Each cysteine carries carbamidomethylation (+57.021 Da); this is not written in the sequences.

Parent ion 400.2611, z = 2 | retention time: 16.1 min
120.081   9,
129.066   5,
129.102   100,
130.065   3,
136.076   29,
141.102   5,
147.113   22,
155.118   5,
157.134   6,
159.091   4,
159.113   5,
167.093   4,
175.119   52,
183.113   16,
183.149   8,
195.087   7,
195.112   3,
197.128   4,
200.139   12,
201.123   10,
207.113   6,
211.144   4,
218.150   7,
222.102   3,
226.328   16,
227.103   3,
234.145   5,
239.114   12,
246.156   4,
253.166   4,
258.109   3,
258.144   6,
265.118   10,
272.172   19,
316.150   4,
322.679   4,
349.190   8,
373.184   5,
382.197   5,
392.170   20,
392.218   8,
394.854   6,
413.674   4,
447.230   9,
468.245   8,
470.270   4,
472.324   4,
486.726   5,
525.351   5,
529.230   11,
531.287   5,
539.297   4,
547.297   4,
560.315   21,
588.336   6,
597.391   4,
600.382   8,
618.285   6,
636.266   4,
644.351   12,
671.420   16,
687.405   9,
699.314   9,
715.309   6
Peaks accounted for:
175.119	y1 +R
246.156	y2 +A
472.324	y4 +LL
600.382	y5 +Q
671.420	y6 +A
200.139	b2 +KA
183.113	b2-NH3
Possible identities:
* KAQLLAR (prob. 95%)
Error: +0.1 ppm; Protein: E3 ubiquitin-protein ligase TRIM9 (Trim9, Q91ZY8); Species: Rattus norvegicus; Precursor neutral mass: 798.508 Da

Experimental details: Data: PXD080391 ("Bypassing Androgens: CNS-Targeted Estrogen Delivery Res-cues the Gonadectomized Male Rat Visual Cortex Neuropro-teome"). This one is from Rattus norvegicus. Peptides were produced with trypsin as the protease. Data were collected on Orbitrap Exploris 480.